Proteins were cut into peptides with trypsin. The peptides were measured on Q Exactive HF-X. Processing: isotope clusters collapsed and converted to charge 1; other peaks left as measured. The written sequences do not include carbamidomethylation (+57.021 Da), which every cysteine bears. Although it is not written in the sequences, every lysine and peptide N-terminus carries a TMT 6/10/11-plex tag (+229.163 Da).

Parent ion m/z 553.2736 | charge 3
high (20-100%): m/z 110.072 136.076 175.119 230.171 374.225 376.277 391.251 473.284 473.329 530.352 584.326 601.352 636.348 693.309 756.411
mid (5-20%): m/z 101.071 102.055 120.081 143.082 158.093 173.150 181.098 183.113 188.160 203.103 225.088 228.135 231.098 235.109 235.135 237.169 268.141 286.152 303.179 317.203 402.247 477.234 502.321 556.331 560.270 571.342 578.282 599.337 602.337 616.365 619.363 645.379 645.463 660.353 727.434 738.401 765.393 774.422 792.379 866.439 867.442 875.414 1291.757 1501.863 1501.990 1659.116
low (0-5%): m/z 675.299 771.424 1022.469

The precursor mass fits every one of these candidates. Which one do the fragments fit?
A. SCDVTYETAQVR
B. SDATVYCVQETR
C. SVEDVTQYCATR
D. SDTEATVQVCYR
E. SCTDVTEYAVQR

SCTDVTEYAVQR, choice E. Matches among the b and y ions: 7 for A, 5 for B, 3 for C, 2 for D and 13 for E.

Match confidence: almost certain
Matched peaks:
101.071	immonium Q
102.055	immonium E
136.076	immonium Y
158.093	y1-17
175.119	y1
230.171	cleaved tag
286.152	y2-17
303.179	y2
317.203	b1
402.247	y3
473.284	y4
477.234	b2
560.270	b3-18
578.282	b3
636.348	y5
675.299	b4-18
693.309	b4
765.393	y6
792.379	b5
866.439	y7
875.414	b6-18
1022.469	b7